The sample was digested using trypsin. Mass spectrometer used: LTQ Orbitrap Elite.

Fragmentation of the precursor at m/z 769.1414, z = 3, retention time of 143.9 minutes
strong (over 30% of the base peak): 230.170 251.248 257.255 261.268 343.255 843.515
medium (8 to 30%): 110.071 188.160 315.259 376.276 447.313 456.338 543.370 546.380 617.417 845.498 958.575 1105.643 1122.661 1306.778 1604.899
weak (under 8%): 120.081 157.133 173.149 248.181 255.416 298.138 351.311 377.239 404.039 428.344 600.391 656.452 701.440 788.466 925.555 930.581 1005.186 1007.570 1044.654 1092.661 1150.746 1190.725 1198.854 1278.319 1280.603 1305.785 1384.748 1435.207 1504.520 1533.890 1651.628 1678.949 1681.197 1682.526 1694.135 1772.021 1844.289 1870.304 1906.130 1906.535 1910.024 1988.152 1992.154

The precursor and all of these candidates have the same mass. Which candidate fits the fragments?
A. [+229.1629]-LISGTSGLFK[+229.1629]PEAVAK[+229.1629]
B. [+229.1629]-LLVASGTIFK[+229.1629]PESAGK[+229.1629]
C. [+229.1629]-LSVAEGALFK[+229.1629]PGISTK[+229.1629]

A
The matched b and y ions number 15 for A, 4 for B and 3 for C.

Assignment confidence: confident
Ions assigned:
  376.28 y1
  447.31 y2
  546.38 y3
  617.42 y4
  843.52 y6
  925.56 y14²⁺
  343.26 b1
  456.34 b2
  543.37 b3
  600.39 b4
  701.44 b5
  788.47 b6
  845.50 b7
  958.58 b8
  1105.64 b9
  315.26 a1
  428.34 a2
  930.58 a8
  298.14 PEA internal
  120.08 imm F
  230.17 intact tag